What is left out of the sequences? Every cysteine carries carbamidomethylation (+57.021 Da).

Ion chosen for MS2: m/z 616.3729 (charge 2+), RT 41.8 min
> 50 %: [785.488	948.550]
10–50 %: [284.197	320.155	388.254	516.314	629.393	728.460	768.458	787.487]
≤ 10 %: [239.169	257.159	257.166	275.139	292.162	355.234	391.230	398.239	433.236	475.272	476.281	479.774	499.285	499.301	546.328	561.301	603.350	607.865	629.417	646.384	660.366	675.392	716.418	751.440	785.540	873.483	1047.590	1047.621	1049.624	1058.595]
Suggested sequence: ALVYGVLQLQK (very strong)
Modifications: none; Formula: C58H98N14O15; Calculated mass: 1230.7336 Da; Mass error: -1.9 ppm; Intensity explained: 69%; Bonds covered: 7 of 10; Protein match: NADH-quinone oxidoreductase subunit B (nuoB, B8GWV5); Residues: 180-190; Measured neutral mass: 1230.731 Da; Order taken from the database: A1-L2, L9-K11
Ion assignments: y2-H2O+ at 257.16; b3+ at 284.20; int. LQL at 355.23; y3+ at 388.25; int. GVLQ at 398.24; y4-NH3+ at 499.29; y4+ at 516.31; b6+ at 603.35; precursor-NH3++ at 607.87; y5+ at 629.39; y6+ at 728.46; y7-NH3+ at 768.46; y7+ at 785.49; y8+ at 948.55; y9+ at 1047.62

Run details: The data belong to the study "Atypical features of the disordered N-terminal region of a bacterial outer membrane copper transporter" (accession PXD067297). Sample: Caulobacter vibrioides NA1000. Experimental condition: strain: NA1000; medium: PYE. Cleavage enzyme: trypsin. Spectra were acquired on timsTOF Pro.